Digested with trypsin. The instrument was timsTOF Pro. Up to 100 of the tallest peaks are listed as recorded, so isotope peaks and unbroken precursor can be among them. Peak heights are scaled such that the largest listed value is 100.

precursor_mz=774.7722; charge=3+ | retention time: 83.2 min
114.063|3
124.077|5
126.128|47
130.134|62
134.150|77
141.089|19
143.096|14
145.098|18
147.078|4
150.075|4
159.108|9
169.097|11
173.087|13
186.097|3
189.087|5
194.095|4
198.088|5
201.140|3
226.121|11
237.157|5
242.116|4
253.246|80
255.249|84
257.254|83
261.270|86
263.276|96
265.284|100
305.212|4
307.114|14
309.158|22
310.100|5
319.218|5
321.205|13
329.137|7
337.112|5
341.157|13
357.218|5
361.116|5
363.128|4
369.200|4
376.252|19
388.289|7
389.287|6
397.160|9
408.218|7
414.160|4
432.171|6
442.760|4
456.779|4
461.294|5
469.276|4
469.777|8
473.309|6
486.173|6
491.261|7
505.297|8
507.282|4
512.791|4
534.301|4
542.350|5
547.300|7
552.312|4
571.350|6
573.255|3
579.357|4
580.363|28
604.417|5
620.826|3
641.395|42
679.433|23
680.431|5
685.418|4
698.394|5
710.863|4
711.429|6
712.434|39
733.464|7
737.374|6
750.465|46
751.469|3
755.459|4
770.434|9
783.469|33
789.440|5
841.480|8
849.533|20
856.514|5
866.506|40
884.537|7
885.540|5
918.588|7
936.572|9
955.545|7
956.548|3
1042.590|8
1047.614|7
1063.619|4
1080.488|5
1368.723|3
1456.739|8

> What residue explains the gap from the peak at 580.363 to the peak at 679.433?
The separation is 99.070, consistent with valine (V) at residue mass 99.068.

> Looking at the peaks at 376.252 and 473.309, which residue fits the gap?
The peaks are 97.057 apart, matching proline (P) with residue mass 97.053.

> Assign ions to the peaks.
y2 580.363 | y3 679.433 | y4 750.465 | y5 849.533 | y6 936.572 | b1 376.252 | b2 473.309 | b4 641.395 | b5 712.434 | b6 783.469 | b8 955.545 | b9 1042.590 | y7-NH3 1047.614 | b7-H2O 866.506 | b12-H2O 1368.723 | b13-NH3 1456.739 | internal SSEQ 432.171 | tag ion 305.212 | reporter 126.128 | reporter 130.134 | reporter 134.150 | y3 13C 680.431 | y4 13C 751.469 | b8 13C 956.548

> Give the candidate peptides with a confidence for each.
* (+304.21)-APPAAATASSEQSVAVK(+304.21)E (90%)

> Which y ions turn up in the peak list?
y2, y3, y4, y5 and y6.

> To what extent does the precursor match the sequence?
Using the theoretical m/z of 774.7647, one obtains an error of +9.6 ppm.

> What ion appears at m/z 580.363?
That's y2 at m/z 580.363, in other words the last 2 residues (KE), charge 1+.